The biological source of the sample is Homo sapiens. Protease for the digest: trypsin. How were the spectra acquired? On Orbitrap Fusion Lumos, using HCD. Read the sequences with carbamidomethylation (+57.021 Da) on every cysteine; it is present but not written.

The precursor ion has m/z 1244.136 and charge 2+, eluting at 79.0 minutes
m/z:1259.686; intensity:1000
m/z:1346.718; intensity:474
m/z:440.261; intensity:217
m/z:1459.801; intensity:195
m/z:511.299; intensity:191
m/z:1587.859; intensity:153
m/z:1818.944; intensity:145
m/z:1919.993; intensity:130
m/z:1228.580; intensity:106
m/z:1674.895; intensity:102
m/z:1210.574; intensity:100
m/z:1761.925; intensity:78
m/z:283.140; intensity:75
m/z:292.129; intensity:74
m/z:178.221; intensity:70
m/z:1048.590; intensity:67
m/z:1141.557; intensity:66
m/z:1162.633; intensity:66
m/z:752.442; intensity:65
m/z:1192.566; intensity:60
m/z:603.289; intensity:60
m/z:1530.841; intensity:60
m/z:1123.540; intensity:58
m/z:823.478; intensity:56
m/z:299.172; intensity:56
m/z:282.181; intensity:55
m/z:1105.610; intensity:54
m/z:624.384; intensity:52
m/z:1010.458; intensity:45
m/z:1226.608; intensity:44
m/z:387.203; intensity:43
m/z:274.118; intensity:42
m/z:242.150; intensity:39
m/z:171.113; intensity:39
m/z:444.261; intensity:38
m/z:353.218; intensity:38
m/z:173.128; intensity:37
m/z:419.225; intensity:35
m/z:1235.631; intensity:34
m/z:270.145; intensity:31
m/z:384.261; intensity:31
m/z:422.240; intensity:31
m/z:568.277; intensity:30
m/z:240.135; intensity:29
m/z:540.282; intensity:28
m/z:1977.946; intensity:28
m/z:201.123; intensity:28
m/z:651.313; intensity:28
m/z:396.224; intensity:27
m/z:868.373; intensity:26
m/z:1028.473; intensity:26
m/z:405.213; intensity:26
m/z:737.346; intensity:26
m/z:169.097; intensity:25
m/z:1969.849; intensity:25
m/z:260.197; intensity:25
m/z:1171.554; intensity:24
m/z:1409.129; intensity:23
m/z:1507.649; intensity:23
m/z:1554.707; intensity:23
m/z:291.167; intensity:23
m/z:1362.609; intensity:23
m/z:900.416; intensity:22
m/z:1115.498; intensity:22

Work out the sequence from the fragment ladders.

The precursor ion at m/z 1244.136 carries charge 2+, so its neutral mass is 2486.257 Da.

y-ion series, C-terminus onward, starting at 19.018 (water plus a proton):
y ion 440.261: +421.243 = a gap, not read here
y ion 511.299: +71.038 = A
y ion 624.384: +113.085 = L/I
y ion 752.442: +128.058 = Q
y ion 823.478: +71.036 = A
y ion 1048.590: +225.112 = a gap, perhaps P + Q
y ion 1105.610: +57.020 = G
y ion 1162.633: +57.023 = G
y ion 1259.686: +97.053 = P
y ion 1346.718: +87.032 = S
y ion 1459.801: +113.083 = L/I
y ion 1530.841: +71.040 = A
y ion 1587.859: +57.018 = G
y ion 1674.895: +87.036 = S
y ion 1761.925: +87.030 = S
y ion 1818.944: +57.019 = G
y ion 1919.993: +101.049 = T
Subtract the last y ion from the whole peptide (MH+): 567.27 = a gap, not read here

The b-ion series, read from the N-terminus, with a start of 1.007 (one proton):
b ion 292.129: +291.122 = a gap, perhaps Q + Y
b ion 405.213: +113.084 = L/I
b ion 568.277: +163.064 = Y
b ion 900.416: +332.139 = a gap, not read here
b ion 1028.473: +128.057 = a gap, perhaps Q, or A + G
b ion 1141.557: +113.084 = L/I
b ion 1228.580: +87.023 = S

The steps fix [291.122 Da]LYTGSSGALSPGG[225.112 Da]AQLA[421.243 Da], where a mass stands for residues that they leave open. L is written for L/I.

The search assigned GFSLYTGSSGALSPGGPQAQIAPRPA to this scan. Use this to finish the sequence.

291.122 Da is GFS, whose residues add up to 291.122.
225.112 Da is PQ, whose residues add up to 225.111.
421.243 Da is PRPA, whose residues add up to 421.244.
Its calculated mass is 2486.255 Da, and the precursor gives 2486.257.

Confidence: near certain
Fragment assignments: 440.261 [y4], 511.299 [y5], 624.384 [y6], 752.442 [y7], 823.478 [y8], 1048.590 [y10], 1105.610 [y11], 1162.633 [y12], 1259.686 [y13], 1346.718 [y14], 1459.801 [y15], 1530.841 [y16], 1587.859 [y17], 1674.895 [y18], 1761.925 [y19], 1818.944 [y20], 1919.993 [y21], 292.129 [b3], 405.213 [b4], 568.277 [b5], 900.416 [b9], 1028.473 [b11], 1141.557 [b12], 1228.580 [b13], 169.097 [y2-H2O], 274.118 [b3-H2O], 387.203 [b4-H2O], 651.313 [b6-H2O], 1010.458 [b11-H2O], 1123.540 [b12-H2O], 1210.574 [b13-H2O], 540.282 [a5], 1235.631 [parent-NH3^2], 173.128 [int SL-CO], 201.123 [int SL], 242.150 [int QI], 282.181 [int IAP], 283.140 [int GPQ]